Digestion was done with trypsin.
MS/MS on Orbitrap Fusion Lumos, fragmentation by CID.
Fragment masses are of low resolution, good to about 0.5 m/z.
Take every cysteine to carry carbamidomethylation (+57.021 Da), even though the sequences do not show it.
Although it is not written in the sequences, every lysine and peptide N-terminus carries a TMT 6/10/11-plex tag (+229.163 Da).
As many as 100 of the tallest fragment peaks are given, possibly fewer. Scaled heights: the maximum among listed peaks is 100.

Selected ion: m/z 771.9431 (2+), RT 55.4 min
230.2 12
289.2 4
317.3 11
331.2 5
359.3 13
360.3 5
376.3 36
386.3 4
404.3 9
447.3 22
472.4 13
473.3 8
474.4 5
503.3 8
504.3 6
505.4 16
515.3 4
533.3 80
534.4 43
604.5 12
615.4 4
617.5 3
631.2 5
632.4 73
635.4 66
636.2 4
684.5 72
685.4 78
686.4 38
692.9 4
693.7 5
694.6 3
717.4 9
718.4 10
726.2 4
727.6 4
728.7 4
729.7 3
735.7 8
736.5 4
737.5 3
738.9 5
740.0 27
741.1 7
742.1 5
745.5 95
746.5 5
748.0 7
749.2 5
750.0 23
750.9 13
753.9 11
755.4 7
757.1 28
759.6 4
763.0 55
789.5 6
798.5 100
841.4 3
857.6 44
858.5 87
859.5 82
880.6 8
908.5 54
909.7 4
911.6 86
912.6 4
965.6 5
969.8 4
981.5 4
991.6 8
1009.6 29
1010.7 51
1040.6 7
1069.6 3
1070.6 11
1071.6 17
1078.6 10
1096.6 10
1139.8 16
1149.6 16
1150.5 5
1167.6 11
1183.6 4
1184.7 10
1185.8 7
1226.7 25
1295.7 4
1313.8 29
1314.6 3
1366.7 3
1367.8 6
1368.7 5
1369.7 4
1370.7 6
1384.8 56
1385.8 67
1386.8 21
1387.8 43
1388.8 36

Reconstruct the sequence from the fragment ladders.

Precursor m/z = 771.9431, charge = 2+, neutral mass = 1541.872 Da.

y series read C-terminus first; origin at water plus a proton (19.018):
y2 447.3: +428.3 = a gap that could be A + K(+229.16)
y3 534.4: +87.1 = S
y4 635.4: +101.0 = T
y5 798.5: +163.1 = Y
y6 911.6: +113.1 = L/I
y7 1010.7: +99.1 = V
y8 1139.8: +129.1 = E
y9 1226.7: +86.9 = S
Last y ion to whole peptide (MH+): 316.2 = S with the terminal +229.16

b series | from N-terminus | start H+ (1.007):
b1 317.3: +316.3 = S with the terminal +229.16
b2 404.3: +87.0 = S
b3 533.3: +129.0 = E
b4 632.4: +99.1 = V
b5 745.5: +113.1 = L/I
b6 908.5: +163.0 = Y
b7 1009.6: +101.1 = T
b8 1096.6: +87.0 = S
b9 1167.6: +71.0 = A
From the last b ion to the whole peptide (MH+, less water): 357.3 = K(+229.16)

Spectrum assigned to SSEVLYTSAK (calc. 1541.871 Da). These steps cannot tell L from I.

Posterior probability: 99%
Peaks accounted for:
289.2	a1
317.3	b1
359.3	y1-NH3
376.3	y1 or a2
386.3	b2-H2O
404.3	b2
447.3	y2
505.4	a3
515.3	b3-H2O
533.3	b3
534.4	y3
617.5	y4-H2O
632.4	b4
635.4	y4
727.6	b5-H2O
745.5	b5
746.5	b5 iso1
763.0	prec-H2O^2
798.5	y5
880.6	a6
908.5	b6
909.7	b6 iso1
911.6	y6
912.6	y6 iso1
991.6	b7-H2O
1009.6	b7
1010.7	y7
1078.6	b8-H2O
1096.6	b8
1139.8	y8
1149.6	b9-H2O
1150.5	b9-H2O iso1
1167.6	b9
1226.7	y9